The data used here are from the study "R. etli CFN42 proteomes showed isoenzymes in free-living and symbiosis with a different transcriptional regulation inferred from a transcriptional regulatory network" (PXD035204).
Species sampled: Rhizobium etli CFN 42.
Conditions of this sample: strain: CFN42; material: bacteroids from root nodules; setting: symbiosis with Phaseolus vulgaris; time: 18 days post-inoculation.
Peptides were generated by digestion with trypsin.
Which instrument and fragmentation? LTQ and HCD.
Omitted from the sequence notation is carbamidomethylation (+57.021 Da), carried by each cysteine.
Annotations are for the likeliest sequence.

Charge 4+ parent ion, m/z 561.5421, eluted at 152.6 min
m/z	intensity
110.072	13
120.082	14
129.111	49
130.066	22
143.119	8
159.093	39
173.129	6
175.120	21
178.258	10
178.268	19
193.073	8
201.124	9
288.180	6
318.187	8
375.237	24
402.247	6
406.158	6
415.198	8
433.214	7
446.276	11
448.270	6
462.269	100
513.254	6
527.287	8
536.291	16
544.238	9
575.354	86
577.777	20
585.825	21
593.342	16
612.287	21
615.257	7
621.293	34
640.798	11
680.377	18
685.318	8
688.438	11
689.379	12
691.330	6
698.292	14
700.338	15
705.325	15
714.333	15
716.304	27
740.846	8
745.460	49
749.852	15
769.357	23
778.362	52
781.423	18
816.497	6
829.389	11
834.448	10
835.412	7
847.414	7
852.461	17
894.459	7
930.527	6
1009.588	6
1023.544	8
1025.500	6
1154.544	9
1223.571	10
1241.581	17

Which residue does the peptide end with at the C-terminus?
Arginine, written R.

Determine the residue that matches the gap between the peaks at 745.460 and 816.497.
A difference of 71.037 is observed; it matches alanine (A), residue mass 71.037.

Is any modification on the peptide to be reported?
None.

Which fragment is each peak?
y1+ at 175.120, y3+ at 375.237, y4+ at 462.269, y5+ at 575.354, y5++ at 288.180, y6+ at 688.438, y7+ at 745.460, y8+ at 816.497, b8+ at 894.459, b9+ at 1025.500, b9++ at 513.254, b10+ at 1154.544, b10++ at 577.777, b11+ at 1241.581, b11++ at 621.293, b12++ at 714.333, b13++ at 749.852, b14++ at 778.362, b11-H2O+ at 1223.571, b11-H2O++ at 612.287, b12-H2O++ at 705.325, b13-H2O++ at 740.846, b14-H2O++ at 769.357, LS-CO internal at 173.129, LS internal at 201.124, H immonium at 110.072, F immonium at 120.082, W immonium at 159.093

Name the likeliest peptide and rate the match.
AFGHRPEVMESWAGLLSSIR 99%

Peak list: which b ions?
b8, b9, b10, b11, b12, b13 and b14.

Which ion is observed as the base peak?
That peak, m/z 462.269, is y4+: the last 4 residues (SSIR), charge 1+.

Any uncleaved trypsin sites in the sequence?
None present.